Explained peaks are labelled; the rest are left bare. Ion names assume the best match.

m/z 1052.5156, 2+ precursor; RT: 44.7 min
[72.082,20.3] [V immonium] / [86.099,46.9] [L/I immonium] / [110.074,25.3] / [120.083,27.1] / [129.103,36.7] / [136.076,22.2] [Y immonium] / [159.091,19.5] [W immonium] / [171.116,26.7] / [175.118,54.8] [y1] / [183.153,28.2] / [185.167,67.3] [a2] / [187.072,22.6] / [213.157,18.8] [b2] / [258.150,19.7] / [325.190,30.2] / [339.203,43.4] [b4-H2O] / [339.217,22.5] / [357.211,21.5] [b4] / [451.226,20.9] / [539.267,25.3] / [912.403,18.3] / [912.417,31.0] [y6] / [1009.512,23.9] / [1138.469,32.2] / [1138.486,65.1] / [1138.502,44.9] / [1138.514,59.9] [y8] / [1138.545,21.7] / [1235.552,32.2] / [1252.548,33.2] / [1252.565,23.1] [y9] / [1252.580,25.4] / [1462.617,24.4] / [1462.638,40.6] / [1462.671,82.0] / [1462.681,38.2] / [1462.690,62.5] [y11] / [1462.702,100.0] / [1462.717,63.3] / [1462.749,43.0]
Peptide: VLGSVGEPINPEAWMWYR (confidence 90%)
PTMs: none; Elemental formula: C98H142N24O26S; Mass error: -3.9 ppm; Explained intensity: 34%; Cleavages seen: 7 of 17; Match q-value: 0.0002; Residues whose order the peaks leave open: V1-L2, G3-S4, V5-E7, P8-I9, P11-E12, A13-Y17

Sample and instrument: Species sampled: Streptomyces globisporus. Experimental condition: material: mycelium; setting: rhizosphere isolate of wild medicinal plants; medium: ISP-4 broth; time: 3 days growth; extract: intracellular proteins, tryptic digest. Proteins were proteolysed with trypsin. The peptides were measured on TripleTOF 5600.